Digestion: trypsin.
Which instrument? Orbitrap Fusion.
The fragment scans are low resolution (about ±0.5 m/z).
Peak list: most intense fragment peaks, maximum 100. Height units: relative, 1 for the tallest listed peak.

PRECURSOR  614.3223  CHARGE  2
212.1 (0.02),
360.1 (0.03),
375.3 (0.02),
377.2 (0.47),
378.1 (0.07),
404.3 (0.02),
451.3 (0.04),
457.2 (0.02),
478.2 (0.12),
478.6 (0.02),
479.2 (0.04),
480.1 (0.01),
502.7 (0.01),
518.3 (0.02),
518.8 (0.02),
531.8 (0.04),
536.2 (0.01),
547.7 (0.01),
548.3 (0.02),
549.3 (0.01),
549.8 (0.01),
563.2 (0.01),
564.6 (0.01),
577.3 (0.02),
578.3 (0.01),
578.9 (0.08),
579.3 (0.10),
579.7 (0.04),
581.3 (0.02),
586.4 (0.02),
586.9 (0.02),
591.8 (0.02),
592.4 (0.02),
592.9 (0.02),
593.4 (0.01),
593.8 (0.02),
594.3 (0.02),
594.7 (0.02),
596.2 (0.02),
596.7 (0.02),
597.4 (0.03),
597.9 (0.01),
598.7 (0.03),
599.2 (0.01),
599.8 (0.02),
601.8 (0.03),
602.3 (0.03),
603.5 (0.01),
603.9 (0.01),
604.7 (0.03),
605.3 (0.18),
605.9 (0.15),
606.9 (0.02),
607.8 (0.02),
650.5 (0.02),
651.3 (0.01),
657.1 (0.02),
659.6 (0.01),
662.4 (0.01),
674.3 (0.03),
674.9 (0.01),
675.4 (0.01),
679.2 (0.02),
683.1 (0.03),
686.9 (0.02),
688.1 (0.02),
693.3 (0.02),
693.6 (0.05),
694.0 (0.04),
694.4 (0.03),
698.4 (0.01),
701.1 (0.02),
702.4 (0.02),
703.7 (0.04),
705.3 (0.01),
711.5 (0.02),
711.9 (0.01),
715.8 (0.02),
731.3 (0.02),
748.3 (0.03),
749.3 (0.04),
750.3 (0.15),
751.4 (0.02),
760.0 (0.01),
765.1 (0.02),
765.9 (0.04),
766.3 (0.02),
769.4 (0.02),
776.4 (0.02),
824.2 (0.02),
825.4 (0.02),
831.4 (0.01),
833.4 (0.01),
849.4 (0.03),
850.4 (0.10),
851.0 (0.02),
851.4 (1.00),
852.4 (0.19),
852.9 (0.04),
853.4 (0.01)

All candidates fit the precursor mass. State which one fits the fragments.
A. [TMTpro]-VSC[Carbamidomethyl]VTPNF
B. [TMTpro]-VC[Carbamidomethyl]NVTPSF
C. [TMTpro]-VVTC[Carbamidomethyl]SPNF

A
b and y ions matched: 8 for A, 4 for B and 5 for C.

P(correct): 90%
What each peak is: 377.2 is y3+ +PNF, 478.2 is y4+ +T, 577.3 is y5+ +V, 750.3 is b4+, 851.4 is b5+ +T, 360.1 is y3-NH3+, 605.3 is parent-H2O++, 378.1 is y3+ M+1, 751.4 is b4+ M+1, 852.4 is b5+ M+1